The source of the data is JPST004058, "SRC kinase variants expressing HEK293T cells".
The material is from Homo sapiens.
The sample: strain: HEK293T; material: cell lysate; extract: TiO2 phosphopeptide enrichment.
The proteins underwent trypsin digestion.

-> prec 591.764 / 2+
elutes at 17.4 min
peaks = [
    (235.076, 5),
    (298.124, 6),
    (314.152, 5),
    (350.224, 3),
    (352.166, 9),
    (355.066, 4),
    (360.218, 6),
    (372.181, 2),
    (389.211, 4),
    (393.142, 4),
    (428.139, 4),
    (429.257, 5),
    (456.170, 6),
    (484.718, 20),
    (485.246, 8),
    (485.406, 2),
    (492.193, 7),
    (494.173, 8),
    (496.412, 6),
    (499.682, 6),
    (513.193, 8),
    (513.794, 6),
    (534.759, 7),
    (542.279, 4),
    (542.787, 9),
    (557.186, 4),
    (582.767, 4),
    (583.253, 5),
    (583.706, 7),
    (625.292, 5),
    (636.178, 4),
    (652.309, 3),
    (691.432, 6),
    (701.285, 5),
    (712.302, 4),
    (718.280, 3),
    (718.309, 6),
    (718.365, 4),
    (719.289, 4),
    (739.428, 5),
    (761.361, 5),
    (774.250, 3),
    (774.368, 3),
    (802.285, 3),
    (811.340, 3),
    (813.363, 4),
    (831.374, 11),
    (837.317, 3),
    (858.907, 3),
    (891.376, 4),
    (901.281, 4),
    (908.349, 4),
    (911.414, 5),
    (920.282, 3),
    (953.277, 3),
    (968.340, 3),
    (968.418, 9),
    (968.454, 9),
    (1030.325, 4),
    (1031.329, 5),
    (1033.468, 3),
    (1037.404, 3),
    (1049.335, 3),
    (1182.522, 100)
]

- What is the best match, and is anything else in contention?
  DVHIY[Phospho]EAQK (99%)

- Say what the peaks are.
  352.166: b3, 484.718: y7²⁺, 582.767: prec-H2O²⁺, 583.253: prec-NH3²⁺, 718.280: y5, 813.363: y6-H2O, 831.374: y6, 837.317: b6, 908.349: b7, 968.418: y7, 1182.522: prec